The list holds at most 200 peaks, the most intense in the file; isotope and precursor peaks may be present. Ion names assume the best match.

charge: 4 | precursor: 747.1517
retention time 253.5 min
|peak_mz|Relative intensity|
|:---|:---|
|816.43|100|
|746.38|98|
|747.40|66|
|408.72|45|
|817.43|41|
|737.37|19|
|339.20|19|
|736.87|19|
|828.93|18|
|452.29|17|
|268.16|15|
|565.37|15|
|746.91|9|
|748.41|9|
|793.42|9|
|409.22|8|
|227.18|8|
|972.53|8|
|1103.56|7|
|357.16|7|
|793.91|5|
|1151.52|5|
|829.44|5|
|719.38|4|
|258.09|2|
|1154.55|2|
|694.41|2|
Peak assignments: 719.38 is y6; 816.43 is y7 +P; 408.72 is y7 2+; 972.53 is y9 +GV; 1103.56 is y10 +M; 227.18 is b2 +IL; 565.37 is b6; 258.09 is internal PC[Carbamidomethyl]; 268.16 is internal PAV; 339.20 is internal PAVA; 357.16 is internal VPC[Carbamidomethyl]; 452.29 is internal PAVAI; 409.22 is y7 2+ iso1; 817.43 is y7 iso1
ID: ILPAVAILEGEYGRTDIAMGVPC[Carbamidomethyl]VLAEK
Reliability: 90%
PTMs: carbamidomethylation on C23
Calculated mass: 2984.5715 Da
Error: +2.1 ppm
Cleavages seen: 6 of 27
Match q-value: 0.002
Protein match: Probable malate dehydrogenase (mdh, Q88Q44)
Position in protein: 216-243
Species: Pseudomonas putida
Precursor neutral mass: 2984.578 Da

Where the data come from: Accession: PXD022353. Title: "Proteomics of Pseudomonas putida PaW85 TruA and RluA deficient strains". Source organism: Pseudomonas putida KT2440. Sample conditions: strain: PaW85 (KT2440 isogenic); material: whole cells; genotype: truA deletion; medium: M9 glucose + casamino acids; time: mid-log phase. Proteolytic enzyme: trypsin. Instrument: LTQ Orbitrap XL.